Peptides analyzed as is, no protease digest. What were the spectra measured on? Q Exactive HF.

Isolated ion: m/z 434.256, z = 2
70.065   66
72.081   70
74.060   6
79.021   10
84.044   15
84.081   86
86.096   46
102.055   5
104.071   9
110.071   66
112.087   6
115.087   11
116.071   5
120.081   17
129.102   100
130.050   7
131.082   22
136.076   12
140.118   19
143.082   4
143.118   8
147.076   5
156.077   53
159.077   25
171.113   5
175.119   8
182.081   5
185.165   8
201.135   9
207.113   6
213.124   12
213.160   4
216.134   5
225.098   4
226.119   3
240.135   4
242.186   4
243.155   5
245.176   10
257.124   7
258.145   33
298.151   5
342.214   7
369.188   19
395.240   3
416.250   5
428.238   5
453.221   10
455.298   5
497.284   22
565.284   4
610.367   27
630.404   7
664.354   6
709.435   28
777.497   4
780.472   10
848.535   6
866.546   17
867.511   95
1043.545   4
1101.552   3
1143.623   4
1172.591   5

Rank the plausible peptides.
SAVLKAAAH [99%]

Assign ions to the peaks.
y1 156.077, y3 298.151, y4 369.188, y5 497.284, y6 610.367, y7 709.435, y8 780.472, b2 159.077, b3 258.145, b3-H2O 240.135, a2 131.082, int(KAAA) 342.214, immonium V 72.081, immonium K-NH3 84.081, immonium L/I 86.096, immonium H 110.071

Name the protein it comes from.
NADH dehydrogenase [ubiquinone] 1 alpha subcomplex subunit 8 (NDUFA8, P51970, Homo sapiens), residues 22 to 30.

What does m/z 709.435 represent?
At m/z 709.435: y7, corresponding to the last 7 residues (VLKAAAH), charge 1+.